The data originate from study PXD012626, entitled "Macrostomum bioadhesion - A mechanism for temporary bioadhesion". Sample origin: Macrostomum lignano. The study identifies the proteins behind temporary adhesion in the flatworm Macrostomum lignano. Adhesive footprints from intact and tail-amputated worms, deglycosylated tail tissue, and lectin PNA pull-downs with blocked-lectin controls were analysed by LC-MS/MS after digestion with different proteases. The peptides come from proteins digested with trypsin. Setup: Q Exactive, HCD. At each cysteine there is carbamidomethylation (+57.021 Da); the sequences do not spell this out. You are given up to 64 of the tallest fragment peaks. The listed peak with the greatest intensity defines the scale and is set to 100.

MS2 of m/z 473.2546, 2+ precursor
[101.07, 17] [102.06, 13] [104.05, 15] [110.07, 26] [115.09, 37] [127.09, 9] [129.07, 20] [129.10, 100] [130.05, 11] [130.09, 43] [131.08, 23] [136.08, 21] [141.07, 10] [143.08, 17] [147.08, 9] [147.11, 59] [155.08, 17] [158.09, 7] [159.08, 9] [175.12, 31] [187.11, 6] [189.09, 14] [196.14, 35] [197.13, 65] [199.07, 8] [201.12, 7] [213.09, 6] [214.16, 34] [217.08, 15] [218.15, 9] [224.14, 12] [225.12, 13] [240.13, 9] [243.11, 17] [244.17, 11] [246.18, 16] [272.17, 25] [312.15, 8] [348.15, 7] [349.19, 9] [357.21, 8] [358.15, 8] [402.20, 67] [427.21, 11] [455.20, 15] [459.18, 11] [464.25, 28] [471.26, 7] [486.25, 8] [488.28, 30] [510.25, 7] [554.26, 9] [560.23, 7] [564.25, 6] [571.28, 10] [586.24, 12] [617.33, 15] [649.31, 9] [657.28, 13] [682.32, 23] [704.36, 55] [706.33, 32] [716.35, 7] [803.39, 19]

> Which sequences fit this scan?
#1 QLSENQVK, 99%

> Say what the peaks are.
- y1, 147.11
- y2, 246.18
- y4, 488.28
- y5, 617.33
- y6, 704.36
- y1-H2O, 129.10
- y1-NH3, 130.09
- y3-NH3, 357.21
- y4-NH3, 471.26
- b2-H2O, 224.14
- b2-NH3, 225.12
- b3-NH3, 312.15
- b5-H2O, 554.26
- b6-H2O, 682.32
- a1, 101.07
- a2, 214.16
- parent-H2O++, 464.25
- int(SENQ), 459.18
- imm E, 102.06

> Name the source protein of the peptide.
Serine/threonine-protein phosphatase (A0A1I8G4L1), residues 24 to 31; the same sequence is also encoded elsewhere (other genes: 4).

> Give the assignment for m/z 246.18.
The peak at m/z 246.18 is assigned to y2, which represents the last 2 residues (VK), charge 1+.